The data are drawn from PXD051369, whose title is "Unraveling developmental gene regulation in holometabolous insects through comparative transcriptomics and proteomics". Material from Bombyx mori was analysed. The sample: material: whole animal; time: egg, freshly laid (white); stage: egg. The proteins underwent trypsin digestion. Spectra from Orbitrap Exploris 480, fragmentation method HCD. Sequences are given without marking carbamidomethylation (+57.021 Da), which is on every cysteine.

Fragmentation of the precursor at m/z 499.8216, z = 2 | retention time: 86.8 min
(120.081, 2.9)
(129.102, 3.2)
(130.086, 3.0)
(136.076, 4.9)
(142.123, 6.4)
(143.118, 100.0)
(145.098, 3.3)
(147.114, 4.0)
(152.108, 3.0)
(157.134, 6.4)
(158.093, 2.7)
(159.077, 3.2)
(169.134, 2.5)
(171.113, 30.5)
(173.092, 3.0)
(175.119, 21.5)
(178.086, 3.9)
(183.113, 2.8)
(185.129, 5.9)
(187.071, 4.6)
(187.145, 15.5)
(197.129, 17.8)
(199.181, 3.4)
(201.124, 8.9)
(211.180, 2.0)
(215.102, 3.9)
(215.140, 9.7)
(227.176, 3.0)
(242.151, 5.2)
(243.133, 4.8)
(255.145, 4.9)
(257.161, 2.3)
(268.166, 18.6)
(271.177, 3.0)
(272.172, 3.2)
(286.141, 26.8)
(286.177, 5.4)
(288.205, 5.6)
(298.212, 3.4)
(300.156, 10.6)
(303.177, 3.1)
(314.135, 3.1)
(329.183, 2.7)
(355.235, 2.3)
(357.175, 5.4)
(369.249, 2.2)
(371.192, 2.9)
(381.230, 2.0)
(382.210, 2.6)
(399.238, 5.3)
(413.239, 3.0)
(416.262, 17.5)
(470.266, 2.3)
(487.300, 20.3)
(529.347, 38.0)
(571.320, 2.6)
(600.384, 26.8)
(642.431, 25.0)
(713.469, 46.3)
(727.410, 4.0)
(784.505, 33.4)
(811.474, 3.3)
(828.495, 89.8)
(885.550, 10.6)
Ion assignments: {"175.119": "y1+ +R", "303.177": "y2+ +Q", "416.262": "y3+ +L", "487.300": "y4+ +A", "600.384": "y5+ +L", "713.469": "y6+ +L", "784.505": "y7+ +A", "885.550": "y8+ +T", "215.140": "b2+ +LT", "286.177": "b3+ +A", "158.093": "y1-NH3+", "399.238": "y3-NH3+", "197.129": "b2-H2O+", "268.166": "b3-H2O+", "187.145": "a2+", "298.212": "int ALL", "369.249": "int ALLA"}
What it could be: {"LTALLALQR": 0.99}
Formula: C45H83N13O12
Calculated monoisotopic mass: 997.6284 Da
Precursor mass error: +0.2 ppm
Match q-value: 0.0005
Measured neutral mass: 997.629 Da
Further peaks fit a co-eluting peptide: AVDALLQLR, 2+, precursor 499.80. Ions: b2+ 171.113, b3+ 286.141, y2+ 288.205, b4+ 357.175, y4+ 529.347, y5+ 642.431, y7+ 828.495